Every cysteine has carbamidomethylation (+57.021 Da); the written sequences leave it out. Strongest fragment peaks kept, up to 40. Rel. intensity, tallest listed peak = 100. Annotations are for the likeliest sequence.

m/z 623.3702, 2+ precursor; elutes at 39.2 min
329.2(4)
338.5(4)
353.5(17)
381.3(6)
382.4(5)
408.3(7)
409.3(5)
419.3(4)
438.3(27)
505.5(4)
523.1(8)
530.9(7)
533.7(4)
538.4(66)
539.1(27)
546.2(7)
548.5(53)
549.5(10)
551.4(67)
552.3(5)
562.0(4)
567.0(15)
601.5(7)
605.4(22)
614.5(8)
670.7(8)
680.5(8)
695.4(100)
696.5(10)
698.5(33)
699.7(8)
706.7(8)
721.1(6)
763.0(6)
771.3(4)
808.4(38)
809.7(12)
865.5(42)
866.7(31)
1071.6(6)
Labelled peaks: 548.5 (y4) | 695.4 (y5 +F) | 808.4 (y6 +I) | 865.5 (y7 +G) | 538.4 (y9++ +PL) | 567.0 (y10++ +G) | 381.3 (b4) | 438.3 (b5 +G) | 551.4 (b6 +I) | 698.5 (b7 +F) | 1071.6 (b10 +PLY) | 680.5 (b7-H2O) | 614.5 (p-H2O++) | 549.5 (y4 13C) | 552.3 (b6 13C) | 696.5 (y5 13C)
Suggested sequence: LGPLGIFPLYR [confident, 99%]
Modifications: none
Molecular formula: C62H96N14O13
Calculated monoisotopic mass: 1244.7281 Da
Precursor error: -1.8 ppm
Matched intensity: 69%
Bond coverage: 7 of 10
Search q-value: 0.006

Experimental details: The sample: organism: bioreactor sludge metagenome; material: anaerobic bioreactor sludge; extract: SDS-PAGE gel fraction, trypsin digest; method: nanoLC-MS/MS, LTQ-Orbitrap. For digestion, trypsin was used. For these spectra the fragmentation method was CID. MS2 resolution: low (0.5 m/z tolerance).